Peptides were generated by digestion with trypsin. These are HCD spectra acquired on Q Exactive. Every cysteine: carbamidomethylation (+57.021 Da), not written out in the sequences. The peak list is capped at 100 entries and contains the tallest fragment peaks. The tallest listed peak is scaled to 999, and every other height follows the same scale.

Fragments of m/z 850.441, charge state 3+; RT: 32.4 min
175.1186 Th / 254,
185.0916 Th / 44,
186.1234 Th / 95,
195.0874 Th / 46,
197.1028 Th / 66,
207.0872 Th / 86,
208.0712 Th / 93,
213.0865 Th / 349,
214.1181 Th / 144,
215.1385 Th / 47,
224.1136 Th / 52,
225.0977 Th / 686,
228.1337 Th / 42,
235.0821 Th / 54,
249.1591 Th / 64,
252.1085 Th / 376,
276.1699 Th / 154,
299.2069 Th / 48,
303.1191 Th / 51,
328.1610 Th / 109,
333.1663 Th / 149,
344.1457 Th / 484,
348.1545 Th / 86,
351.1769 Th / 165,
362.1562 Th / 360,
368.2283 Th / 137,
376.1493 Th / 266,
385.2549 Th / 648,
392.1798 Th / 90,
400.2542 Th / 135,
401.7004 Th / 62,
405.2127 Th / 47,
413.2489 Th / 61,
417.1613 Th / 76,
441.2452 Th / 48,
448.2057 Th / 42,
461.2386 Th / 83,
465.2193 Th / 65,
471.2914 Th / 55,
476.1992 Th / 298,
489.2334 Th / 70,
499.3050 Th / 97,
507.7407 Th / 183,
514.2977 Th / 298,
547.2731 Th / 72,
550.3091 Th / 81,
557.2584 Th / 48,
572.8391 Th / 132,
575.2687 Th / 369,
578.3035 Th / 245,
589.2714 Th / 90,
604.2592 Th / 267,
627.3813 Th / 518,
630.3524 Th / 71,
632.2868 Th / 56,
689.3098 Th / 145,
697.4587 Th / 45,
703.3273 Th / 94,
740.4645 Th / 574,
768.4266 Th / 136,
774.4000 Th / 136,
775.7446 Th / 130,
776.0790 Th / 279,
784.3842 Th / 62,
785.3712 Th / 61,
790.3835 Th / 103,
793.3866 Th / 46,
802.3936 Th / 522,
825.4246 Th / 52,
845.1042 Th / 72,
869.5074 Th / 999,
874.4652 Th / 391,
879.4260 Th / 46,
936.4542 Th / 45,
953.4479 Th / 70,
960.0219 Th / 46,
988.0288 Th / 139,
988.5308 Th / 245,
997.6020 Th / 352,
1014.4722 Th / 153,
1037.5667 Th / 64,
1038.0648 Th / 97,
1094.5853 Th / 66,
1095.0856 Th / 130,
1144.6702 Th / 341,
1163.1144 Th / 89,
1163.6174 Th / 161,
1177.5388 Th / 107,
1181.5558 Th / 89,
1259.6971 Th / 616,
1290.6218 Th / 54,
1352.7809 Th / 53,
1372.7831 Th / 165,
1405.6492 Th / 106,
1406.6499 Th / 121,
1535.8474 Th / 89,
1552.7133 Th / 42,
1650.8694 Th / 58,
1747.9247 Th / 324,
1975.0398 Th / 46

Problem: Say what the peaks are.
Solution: y1 (175.1186) | y3 (385.2549) | y4 (514.2977) | y5 (627.3813) | y6 (740.4645) | y7 (869.5074) | y8 (997.6020) | y8^2+ (499.3050) | y9 (1144.6702) | y9^2+ (572.8391) | y10 (1259.6971) | y10^2+ (630.3524) | y11 (1372.7831) | y12 (1535.8474) | y12^2+ (768.4266) | y13 (1650.8694) | y14 (1747.9247) | y14^2+ (874.4652) | y17 (1975.0398) | y17^2+ (988.0288) | y18^2+ (1037.5667) | y19^2+ (1094.5853) | y20^2+ (1163.1144) | y20^3+ (775.7446) | b2 (225.0977) | b3 (362.1562) | b4 (476.1992) | b5 (575.2687) | b6 (632.2868) | b7 (689.3098) | b8 (802.3936) | b8^2+ (401.7004) | b10 (1014.4722) | b10^2+ (507.7407) | b11 (1177.5388) | b11^2+ (589.2714) | b12 (1290.6218) | b13 (1405.6492) | b13^2+ (703.3273) | b14 (1552.7133) | y3-17 (368.2283) | b2-18 (207.0872) | b3-18 (344.1457) | b5-18 (557.2584) | b8-18 (784.3842) | b8-17 (785.3712) | a2 (197.1028) | a4 (448.2057) | a5 (547.2731) | a8 (774.4000) | internal PD-28 (185.0916) | internal NV-28 (186.1234) | internal PD (213.0865) | internal NV (214.1181) | internal HN-28 (224.1136) | internal GGL (228.1337) | internal HN (252.1085) | internal FK (276.1699) | internal NVGG (328.1610) | internal HNV (351.1769) | internal PDY (376.1493) | internal DYI (392.1798) | internal FKE (405.2127) | internal LPDY (489.2334) | internal PDYID (604.2592) | y20^3+ isotope (776.0790) | y17^2+ isotope (988.5308) | y18^2+ isotope (1038.0648) | y19^2+ isotope (1095.0856) | y20^2+ isotope (1163.6174) | b13 isotope (1406.6499)

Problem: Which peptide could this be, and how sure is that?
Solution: SHHNVGGLPDYIDFKEIIEPLR
Confidence: 99%